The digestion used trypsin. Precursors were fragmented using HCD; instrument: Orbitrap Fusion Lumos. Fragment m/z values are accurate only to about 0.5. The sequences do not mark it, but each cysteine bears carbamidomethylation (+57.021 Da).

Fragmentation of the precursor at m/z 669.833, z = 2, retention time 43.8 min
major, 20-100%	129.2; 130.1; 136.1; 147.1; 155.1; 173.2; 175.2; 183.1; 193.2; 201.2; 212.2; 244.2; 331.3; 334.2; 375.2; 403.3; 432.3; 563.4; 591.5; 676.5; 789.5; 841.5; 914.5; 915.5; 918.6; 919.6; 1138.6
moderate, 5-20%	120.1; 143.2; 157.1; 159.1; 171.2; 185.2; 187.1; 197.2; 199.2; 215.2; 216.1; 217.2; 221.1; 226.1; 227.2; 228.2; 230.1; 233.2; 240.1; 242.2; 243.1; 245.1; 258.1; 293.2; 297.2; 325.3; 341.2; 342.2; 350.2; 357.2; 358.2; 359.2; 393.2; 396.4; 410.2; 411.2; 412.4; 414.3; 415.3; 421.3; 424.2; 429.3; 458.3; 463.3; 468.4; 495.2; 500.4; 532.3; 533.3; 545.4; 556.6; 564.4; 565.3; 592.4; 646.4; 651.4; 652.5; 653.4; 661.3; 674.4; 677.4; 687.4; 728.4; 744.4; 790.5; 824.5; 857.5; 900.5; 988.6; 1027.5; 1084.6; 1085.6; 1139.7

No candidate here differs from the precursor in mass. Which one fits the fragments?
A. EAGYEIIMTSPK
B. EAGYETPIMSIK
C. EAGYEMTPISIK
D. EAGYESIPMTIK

Answer: A (EAGYEIIMTSPK). Number of matched b and y ions: 12 for A, 9 for B, 7 for C and 7 for D.

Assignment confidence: 99%
Peak identities: y1 at 147.1 | y2 at 244.2 | y3 at 331.3 | y4 at 432.3 | y5 at 563.4 | y6 at 676.5 | y7 at 789.5 | y8 at 918.6 | y10 at 1138.6 | b2 at 201.2 | b3 at 258.1 | b4 at 421.3 | y1-H2O at 129.2 | y2-NH3 at 227.2 | y4-H2O at 414.3 | b2-H2O at 183.1 | b3-H2O at 240.1 | b4-H2O at 403.3 | a2 at 173.2 | a3 at 230.1 | a4 at 393.2 | b5-H2O or y9-H2O 2+ at 532.3 | Imm-Y at 136.1 | y5 isotope at 564.4 | y6 isotope at 677.4 | y7 isotope at 790.5 | y8 isotope at 919.6 | y10 isotope at 1139.7